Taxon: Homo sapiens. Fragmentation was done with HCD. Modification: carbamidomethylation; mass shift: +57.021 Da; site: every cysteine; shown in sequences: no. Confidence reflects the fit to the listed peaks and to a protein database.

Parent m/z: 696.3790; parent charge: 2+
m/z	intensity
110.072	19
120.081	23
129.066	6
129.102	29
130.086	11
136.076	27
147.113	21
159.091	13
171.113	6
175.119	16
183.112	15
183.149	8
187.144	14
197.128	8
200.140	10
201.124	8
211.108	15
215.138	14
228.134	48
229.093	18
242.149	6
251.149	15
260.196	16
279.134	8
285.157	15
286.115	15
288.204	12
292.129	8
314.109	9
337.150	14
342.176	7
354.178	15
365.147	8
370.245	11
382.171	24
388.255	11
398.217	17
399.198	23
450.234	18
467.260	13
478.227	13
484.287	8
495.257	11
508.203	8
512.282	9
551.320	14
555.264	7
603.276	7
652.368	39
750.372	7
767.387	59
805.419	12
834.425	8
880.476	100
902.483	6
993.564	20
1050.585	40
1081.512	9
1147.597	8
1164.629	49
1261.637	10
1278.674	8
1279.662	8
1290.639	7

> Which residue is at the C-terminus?
K (lysine).

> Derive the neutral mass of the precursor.
Using (m/z − 1.00728) × 2, the mass is 1390.743 Da.

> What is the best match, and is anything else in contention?
INNGLLDTYQLK, secure

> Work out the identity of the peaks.
y7 at 880.48, y6 at 767.39, y10 at 1164.63, b2 at 228.13, y9 at 1050.59, y5 at 652.37, y1-H2O at 129.10, Y immonium at 136.08, b4-NH3 at 382.17, b4 at 399.20, y1 at 147.11, y8 at 993.56, int NN at 229.09, y2 at 260.20, b2-NH3 at 211.11, int NNG at 286.12, int NGL at 285.16, y4 at 551.32, b5-NH3 at 495.26, y1-NH3 at 130.09, y3-H2O at 370.25, y3 at 388.26, a2 at 200.14, y11-NH3 at 1261.64, b5 at 512.28, y11 at 1278.67, int YQ at 292.13, y10-NH3 at 1147.60, int DTYQ at 508.20, a5 at 484.29, y6-NH3 at 750.37, b3 at 342.18, int QL at 242.15, int GL at 171.11